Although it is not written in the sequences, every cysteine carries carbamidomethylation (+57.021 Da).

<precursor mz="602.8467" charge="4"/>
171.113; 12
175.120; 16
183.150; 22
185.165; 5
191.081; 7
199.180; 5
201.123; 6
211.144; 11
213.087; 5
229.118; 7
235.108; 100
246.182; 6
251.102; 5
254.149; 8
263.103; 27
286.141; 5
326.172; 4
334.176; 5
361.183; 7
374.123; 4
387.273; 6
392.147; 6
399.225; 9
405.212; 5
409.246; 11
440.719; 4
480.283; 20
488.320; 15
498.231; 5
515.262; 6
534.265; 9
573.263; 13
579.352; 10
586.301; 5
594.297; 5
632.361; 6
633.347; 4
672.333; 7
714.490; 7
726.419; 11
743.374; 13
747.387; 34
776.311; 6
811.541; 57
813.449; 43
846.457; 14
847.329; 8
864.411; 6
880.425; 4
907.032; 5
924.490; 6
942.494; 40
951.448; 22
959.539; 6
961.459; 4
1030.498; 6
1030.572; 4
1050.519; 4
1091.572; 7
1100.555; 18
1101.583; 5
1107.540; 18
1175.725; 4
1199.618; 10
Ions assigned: b2+ (171.113), y1+ (175.120), b4+ (399.225), y4+ (488.320), y6+ (714.490), y7+ (811.541), y11+ (1175.725)
Top candidate: LGIDPTATDVHLGHAVPLIILSR
Assignment confidence: very likely, 90%
Calculated mass: 2407.3587 Da
Error: -0.4 ppm
Matched intensity: 16%
From protein: Tyrosine--tRNA ligase (tyrS, A0ABY3Z915)
Position in protein: 84-106
Neutral mass: 2407.358 Da

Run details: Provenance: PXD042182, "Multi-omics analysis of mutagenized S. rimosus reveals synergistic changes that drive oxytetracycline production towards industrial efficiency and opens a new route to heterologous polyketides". Sampled organism(s): Streptomyces rimosus subsp. rimosus. Conditions of this sample: material: cells. Digestion was done with trypsin. Instrument = Q Exactive HF. These are deconvoluted peaks, so an ion of higher charge, the precursor included, can appear at its 1+ m/z.